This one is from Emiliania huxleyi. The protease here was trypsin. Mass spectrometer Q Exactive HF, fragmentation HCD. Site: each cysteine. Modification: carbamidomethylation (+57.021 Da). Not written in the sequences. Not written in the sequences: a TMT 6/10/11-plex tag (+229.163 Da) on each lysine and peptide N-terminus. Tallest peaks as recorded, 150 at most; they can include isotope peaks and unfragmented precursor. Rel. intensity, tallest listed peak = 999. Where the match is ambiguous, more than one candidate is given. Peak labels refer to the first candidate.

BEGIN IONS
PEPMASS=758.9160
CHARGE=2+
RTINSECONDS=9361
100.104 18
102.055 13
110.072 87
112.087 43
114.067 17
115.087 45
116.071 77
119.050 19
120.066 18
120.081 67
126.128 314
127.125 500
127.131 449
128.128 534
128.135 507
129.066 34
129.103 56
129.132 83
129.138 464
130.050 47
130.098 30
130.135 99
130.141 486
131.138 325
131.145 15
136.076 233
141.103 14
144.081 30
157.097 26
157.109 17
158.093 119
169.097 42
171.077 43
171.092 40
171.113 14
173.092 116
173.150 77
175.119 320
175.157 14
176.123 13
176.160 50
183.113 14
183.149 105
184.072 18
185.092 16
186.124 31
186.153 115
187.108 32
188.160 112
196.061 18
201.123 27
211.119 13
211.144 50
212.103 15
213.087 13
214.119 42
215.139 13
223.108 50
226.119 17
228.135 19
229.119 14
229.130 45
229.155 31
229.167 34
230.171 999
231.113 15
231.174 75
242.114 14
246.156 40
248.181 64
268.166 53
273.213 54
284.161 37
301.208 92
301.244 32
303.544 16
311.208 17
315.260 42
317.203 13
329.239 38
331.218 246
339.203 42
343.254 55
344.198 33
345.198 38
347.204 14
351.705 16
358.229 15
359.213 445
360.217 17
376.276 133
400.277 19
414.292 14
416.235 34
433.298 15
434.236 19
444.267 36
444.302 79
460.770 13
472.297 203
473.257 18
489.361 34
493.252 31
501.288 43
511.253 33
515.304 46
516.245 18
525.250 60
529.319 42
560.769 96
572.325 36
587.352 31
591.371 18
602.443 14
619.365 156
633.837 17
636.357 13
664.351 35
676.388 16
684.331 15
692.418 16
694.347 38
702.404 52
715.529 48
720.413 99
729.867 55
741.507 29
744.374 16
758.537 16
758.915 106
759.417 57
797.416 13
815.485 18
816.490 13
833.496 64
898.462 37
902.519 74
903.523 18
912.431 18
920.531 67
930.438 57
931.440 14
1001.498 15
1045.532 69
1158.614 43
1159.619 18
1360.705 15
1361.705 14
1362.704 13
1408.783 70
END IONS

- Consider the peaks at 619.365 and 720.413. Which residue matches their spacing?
  The observed gap, 101.048, agrees with the residue mass of threonine (T), 101.048.

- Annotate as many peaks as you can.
  y1+ +R at 175.12, y2+ +A at 246.16, y3+ +T at 347.20, y4+ +S at 434.24, y6+ +SY at 684.33, y7+ +L at 797.42, y8+ +T at 898.46, y9+ +F at 1045.53, y10+ +I at 1158.61, b1+ +E at 359.21, b2+ +I at 472.30, b3+ +F at 619.37, b4+ +T at 720.41, b5+ +L at 833.50, b6+ +S at 920.53, y1-H2O+ at 157.11, y1-NH3+ at 158.09, y2-NH3+ at 229.13, b4-H2O+ at 702.40, b5-H2O+ at 815.49, b6-H2O+ at 902.52, a1+ at 331.22, a2+ at 444.30, a3+ at 591.37, a4+ at 692.42, prec++ at 758.92, immonium E at 102.06, immonium R-NH3 at 112.09, immonium F at 120.08, immonium Y at 136.08, cleaved tag at 230.17, tag reporter at 126.13, tag reporter at 127.13, tag reporter at 127.13, tag reporter at 128.13, tag reporter at 128.14, tag reporter at 129.13, tag reporter at 129.14, tag reporter at 130.14, tag reporter at 130.14, tag reporter at 131.14, tag reporter at 131.15, y1+ iso1 at 176.12, cleaved tag iso1 at 231.17, b1+ iso1 at 360.22, prec++ iso1 at 759.42, b5-H2O+ iso1 at 816.49, b6-H2O+ iso1 at 903.52, y10+ iso1 at 1159.62

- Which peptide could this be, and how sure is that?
  EIFTLSYSTAR
P(correct): 99%

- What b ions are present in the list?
  b1, b2, b3, b4, b5 and b6.

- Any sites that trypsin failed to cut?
  No missed cleavages.

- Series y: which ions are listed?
  y1, y2, y3, y4, y6, y7, y8, y9 and y10.